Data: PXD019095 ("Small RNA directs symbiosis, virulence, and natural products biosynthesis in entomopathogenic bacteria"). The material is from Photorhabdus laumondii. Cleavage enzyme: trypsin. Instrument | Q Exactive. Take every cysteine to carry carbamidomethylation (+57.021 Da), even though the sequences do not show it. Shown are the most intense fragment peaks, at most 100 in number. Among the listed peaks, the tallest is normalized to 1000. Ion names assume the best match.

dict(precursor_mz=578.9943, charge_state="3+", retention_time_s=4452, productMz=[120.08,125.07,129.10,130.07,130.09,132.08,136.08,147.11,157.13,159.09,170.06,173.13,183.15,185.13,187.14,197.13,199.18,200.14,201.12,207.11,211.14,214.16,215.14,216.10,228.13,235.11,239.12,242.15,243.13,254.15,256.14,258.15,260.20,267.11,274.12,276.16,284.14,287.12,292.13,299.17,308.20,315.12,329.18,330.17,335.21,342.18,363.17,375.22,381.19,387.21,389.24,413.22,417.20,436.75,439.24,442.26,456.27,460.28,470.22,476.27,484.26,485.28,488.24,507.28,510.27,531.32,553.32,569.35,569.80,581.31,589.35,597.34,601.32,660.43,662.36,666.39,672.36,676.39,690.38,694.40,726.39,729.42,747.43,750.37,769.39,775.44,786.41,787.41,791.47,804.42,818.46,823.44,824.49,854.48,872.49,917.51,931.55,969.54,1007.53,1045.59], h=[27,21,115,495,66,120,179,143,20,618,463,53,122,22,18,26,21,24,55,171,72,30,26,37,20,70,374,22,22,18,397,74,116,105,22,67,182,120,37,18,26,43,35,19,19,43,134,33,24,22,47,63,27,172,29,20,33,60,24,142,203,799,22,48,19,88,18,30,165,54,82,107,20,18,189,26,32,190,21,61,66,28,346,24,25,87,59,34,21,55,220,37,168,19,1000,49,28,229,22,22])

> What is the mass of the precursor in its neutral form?
By the relation M = (m/z − 1.00728) × 3, M is 1733.961 Da.

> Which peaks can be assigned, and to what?
147.11: y1; 260.20: y2; 375.22: y3; 676.39: y6; 747.43: y7; 818.46: y8; 931.55: y9; 1045.59: y10; 235.11: b2; 363.17: b3; 690.38: b6; 804.42: b7; 917.51: b8; 129.10: y1-H2O; 130.09: y1-NH3; 729.42: y7-H2O; 786.41: b7-H2O; 207.11: a2; 299.17: internal NLA; 329.18: internal LTN; 330.17: internal ITD; 417.20: internal SITD; 442.26: internal ILTN; 136.08: Y immonium; 787.41: b7-H2O isotope

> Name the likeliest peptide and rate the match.
#1 AYQILTNLAASITDLK [very strong, 99%]

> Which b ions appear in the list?
b2, b3, b6, b7 and b8.